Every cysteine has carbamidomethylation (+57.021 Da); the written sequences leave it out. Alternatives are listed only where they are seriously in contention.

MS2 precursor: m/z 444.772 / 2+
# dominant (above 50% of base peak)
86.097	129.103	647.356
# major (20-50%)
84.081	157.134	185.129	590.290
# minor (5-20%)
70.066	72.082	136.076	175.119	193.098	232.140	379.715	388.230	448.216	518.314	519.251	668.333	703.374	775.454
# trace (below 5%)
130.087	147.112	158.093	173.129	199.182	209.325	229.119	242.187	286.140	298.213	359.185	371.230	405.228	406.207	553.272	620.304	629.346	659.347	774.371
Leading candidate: IKELMVR, probability 0.98
Modified residues: none | Chemical formula: C39H73N11O10S | Theoretical neutral mass: 887.5263 Da | Bond coverage: 5 of 6 | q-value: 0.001 | Residues the ladder does not order: M5-V6
Peak annotations: 86.097 L/I immonium, 647.356 y5, 84.081 K-NH3 immonium, 388.230 y6(2+), 518.314 y4, 72.082 V immonium, 175.119 y1, 775.454 y6, 379.715 y6-NH3(2+), 629.346 y5-H2O, 242.187 b2, 371.230 b3, 405.228 y3, 158.093 y1-NH3

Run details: Sample organism: Burkholderia sp. H5.7(2011). Two Burkholderia strains isolated from uranium-contaminated soil were grown in microcosms with or without uranyl nitrate to study how they cope with uranium stress. Cell proteomes from treated and untreated cultures at day 1, the time of maximum uranium depletion, were compared by label-free shotgun proteomics alongside genome sequencing. Sample conditions: strain: SRS-46; genome: SAMN08567954; material: cells; treatment: untreated (no uranium); dose: 0 µM uranium; time: 1 day; medium: 4 M medium with 0.04% yeast extract. Digestion was done with trypsin. Source instrument: Q Exactive.